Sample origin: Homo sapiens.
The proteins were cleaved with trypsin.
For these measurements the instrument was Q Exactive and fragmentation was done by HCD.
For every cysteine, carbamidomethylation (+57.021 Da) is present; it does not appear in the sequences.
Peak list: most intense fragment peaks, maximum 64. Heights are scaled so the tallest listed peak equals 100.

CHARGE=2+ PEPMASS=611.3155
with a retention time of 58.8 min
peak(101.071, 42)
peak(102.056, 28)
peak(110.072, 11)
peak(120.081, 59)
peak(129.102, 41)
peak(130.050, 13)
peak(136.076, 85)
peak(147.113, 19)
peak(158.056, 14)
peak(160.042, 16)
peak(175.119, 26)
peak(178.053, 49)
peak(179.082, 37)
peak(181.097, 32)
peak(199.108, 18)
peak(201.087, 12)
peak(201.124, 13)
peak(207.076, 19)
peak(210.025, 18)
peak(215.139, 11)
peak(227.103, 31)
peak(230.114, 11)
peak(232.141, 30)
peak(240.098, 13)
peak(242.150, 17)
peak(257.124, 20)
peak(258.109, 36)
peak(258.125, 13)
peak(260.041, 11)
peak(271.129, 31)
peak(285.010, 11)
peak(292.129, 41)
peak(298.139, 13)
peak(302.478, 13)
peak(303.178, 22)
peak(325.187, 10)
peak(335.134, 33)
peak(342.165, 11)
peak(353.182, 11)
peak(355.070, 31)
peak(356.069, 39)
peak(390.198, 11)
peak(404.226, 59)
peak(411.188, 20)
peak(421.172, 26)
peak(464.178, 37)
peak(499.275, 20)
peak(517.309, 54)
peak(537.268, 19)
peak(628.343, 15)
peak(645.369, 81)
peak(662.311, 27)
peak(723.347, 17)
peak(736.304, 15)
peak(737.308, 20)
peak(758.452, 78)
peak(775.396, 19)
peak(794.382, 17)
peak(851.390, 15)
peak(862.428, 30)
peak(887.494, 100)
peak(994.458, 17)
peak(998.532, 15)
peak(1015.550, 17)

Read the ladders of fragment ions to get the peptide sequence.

Since the precursor at m/z 611.3155 has charge 2+, its neutral mass is 1220.616 Da.

Stepping through the y ions from the C-terminus, beginning from water plus a proton (19.018):
y1 175.119: +156.101 = R
y2 232.141: +57.022 = G
y3 303.178: +71.037 = A
y4 404.226: +101.048 = T
y5 517.309: +113.083 = L/I
y6 645.369: +128.060 = Q
y7 758.452: +113.083 = L/I
y8 887.494: +129.042 = E
y9 1015.550: +128.056 = Q
Step from the last y ion to MH+: 206.07 = Y with the terminal +43.01

Start at 1.007 (a proton) and follow the b series from the N-terminus:
b1 207.076: +206.069 = Y with the terminal +43.01
b2 335.134: +128.058 = Q
b3 464.178: +129.044 = E

matched_peptide = (+43.01)-YQELQITAGR; calculated_mass = 1220.615 Da. Caveat: nothing in these steps tells L from I.

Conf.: good
Peak annotations: 175.119: y1, 232.141: y2, 303.178: y3, 404.226: y4, 517.309: y5, 645.369: y6, 758.452: y7, 887.494: y8, 1015.550: y9, 207.076: b1, 335.134: b2, 464.178: b3, 628.343: y6-NH3, 998.532: y9-NH3, 499.275: y9-H2O^2, 179.082: a1, 215.139: internal-IT, 230.114: internal-TAG, 240.098: internal-QE-H2O, 242.150: internal-LQ, 258.109: internal-QE, 101.071: Imm-Q, 102.056: Imm-E, 136.076: Imm-Y